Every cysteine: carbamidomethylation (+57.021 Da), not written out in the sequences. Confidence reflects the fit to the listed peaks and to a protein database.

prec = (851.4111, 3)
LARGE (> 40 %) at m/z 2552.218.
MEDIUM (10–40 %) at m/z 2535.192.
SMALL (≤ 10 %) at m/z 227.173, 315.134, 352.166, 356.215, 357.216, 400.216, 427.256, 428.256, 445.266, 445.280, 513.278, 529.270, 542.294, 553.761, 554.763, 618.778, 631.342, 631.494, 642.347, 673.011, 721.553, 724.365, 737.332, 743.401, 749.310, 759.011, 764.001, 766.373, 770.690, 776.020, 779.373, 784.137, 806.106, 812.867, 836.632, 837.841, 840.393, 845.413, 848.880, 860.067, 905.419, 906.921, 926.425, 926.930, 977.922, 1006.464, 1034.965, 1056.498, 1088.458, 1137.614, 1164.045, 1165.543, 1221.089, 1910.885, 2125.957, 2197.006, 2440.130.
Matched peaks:
445.28: y5
631.34: y7
553.76: y11²⁺
766.37: y15²⁺
905.42: y17²⁺
1910.89: y18
1006.46: y19²⁺
2125.96: y20
2197.01: y21
776.02: y22³⁺
227.17: b2
356.22: b3
427.26: b4
642.35: b6
743.40: b7
357.22: y4-NH3
428.26: y5-NH3
542.29: y6-H2O
779.37: b14-NH3²⁺
845.41: prec-H2O³⁺
2552.22: prec
Likeliest peptide: ILEANTTDYKPAEQM(ox)EAADAGVAK
Certainty: 90%
Mods: oxidation on M15
Chemical formula: C108H174N28O41S
Theoretical neutral mass: 2551.2112 Da
Bonds covered: 10 of 23
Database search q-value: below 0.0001
Organism: Saccharomyces cerevisiae
Stretches of unproven order: D8-Y9, K10-E13, Q14-A17, A18-D19, A20-K24

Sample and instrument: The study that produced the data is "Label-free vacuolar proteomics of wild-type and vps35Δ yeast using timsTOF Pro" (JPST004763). Taxon: Saccharomyces cerevisiae. Peptides were produced with trypsin as the protease. The measurements were made on timsTOF Pro.